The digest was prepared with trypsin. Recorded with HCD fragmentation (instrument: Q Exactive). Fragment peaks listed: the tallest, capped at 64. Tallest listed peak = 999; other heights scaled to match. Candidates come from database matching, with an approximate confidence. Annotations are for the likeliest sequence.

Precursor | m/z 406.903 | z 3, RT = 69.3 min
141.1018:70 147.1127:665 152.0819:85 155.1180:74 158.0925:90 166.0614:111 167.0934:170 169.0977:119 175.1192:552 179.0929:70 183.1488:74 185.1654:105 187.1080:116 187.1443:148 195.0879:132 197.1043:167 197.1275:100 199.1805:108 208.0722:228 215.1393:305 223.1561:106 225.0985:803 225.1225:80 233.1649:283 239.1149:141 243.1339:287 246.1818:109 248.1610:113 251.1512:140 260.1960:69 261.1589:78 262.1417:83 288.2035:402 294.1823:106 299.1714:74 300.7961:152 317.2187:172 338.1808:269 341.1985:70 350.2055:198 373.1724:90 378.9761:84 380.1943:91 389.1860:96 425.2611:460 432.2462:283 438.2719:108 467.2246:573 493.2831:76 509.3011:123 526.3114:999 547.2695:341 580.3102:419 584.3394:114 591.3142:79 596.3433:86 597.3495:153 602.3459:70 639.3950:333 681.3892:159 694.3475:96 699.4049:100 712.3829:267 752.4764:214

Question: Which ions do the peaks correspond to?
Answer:
526.31 y4
225.10 b2
467.22 b4
175.12 y1
425.26 y3
580.31 b5
288.20 y2
639.40 y5
215.14 int. IT
243.13 int. LE
338.18 b3
752.48 y6
197.10 a2
187.14 int. IT-CO
239.11 int. TH
251.15 int. HL
223.16 int. HL-CO
197.13 int. IT-H2O
380.19 int. HLE
158.09 y1-NH3
225.12 int. LE-H2O

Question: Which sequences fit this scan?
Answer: SHLEIITHLR
Certainty: near certain, 99%
Not ruled out: none

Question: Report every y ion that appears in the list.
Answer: y1, y2, y3, y4, y5 and y6.

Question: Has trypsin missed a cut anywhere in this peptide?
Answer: No.